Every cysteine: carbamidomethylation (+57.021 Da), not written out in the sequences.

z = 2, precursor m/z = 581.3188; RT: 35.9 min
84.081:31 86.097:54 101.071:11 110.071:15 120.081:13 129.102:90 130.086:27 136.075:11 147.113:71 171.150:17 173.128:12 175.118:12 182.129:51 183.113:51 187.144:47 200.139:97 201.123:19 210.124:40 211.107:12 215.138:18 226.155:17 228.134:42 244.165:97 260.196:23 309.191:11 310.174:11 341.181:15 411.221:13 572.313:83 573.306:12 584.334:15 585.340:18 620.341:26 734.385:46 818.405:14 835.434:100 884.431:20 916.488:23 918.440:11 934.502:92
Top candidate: QVVTNSCLIK
How sure: 0.99
Other contenders: none
Modifications: only the fixed ones; Formula: C49H88N14O16S; Calculated mass: 1160.6223 Da; Share of listed intensity explained: 73%; Backbone bonds with an ion: 6 of 9; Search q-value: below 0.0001; Order taken from the database: Q1-V2, S6-L8
Peak assignments: immonium K-NH3 at 84.081 | immonium L/I at 86.097 | a1 at 101.071 | y1-H2O at 129.102 | y1-NH3 at 130.086 | y1 at 147.113 | internal VT-CO at 173.128 | internal VT-H2O at 183.113 | a2 at 200.139 | internal VT at 201.123 | b2-H2O at 210.124 | b2-NH3 at 211.107 | b2 at 228.134 | y2 at 260.196 | b3-H2O at 309.191 | b3-NH3 at 310.174 | b4-NH3 at 411.221 | precursor-H2O 2+ at 572.313 | y5 at 620.341 | y6 at 734.385 | y7-NH3 at 818.405 | y7 at 835.434 | b8-H2O at 884.431 | y8-H2O at 916.488 | y8 at 934.502

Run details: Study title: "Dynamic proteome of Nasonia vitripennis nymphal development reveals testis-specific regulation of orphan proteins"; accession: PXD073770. The origin of the sample is Nasonia vitripennis. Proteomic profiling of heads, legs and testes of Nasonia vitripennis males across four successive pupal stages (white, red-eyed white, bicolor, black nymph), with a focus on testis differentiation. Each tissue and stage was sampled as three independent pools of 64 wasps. Peptides were produced with trypsin as the protease. The instrument used was Q Exactive HF.